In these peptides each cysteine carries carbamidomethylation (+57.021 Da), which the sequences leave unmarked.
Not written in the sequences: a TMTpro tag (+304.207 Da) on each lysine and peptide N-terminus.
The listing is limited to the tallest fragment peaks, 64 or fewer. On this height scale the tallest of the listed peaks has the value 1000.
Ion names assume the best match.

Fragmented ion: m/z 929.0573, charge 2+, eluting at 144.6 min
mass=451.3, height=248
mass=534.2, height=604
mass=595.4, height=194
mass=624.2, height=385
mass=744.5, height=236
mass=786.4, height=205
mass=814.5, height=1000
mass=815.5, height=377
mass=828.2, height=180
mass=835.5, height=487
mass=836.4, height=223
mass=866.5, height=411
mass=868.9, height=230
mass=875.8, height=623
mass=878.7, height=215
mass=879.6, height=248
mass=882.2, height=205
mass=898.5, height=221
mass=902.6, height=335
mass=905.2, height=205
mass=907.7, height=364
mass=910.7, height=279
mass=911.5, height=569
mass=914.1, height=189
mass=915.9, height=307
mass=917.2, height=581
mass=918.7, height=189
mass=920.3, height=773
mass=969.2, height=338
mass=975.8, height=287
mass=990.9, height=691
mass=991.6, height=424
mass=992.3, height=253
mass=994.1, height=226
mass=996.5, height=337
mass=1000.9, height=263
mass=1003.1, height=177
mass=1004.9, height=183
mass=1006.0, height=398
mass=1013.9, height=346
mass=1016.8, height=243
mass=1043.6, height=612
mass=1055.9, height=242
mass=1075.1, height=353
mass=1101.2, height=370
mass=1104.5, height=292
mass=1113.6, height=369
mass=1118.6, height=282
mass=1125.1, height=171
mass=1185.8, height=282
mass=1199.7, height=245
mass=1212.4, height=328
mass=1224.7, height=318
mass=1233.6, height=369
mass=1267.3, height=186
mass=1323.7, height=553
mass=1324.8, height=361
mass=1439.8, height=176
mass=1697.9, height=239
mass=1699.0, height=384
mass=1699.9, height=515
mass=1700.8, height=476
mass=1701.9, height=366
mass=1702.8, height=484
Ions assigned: -
Interpretation: no peptide assigned
Measured neutral mass: 1856.100 Da

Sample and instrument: The sample was obtained from Homo sapiens. Conditions of this sample: strain: HEK293A; material: cells; extract: streptavidin pulldown of biotinylated proteins; multiplexed conditions: Galphaq(Q209L)-TurboID, Galphaq(wild type)-TurboID, TurboID-CaaX control. Enzymatic digestion was performed using trypsin. Measured on Orbitrap Fusion (CID). Low-resolution MS/MS; allow 0.5 m/z on fragment masses.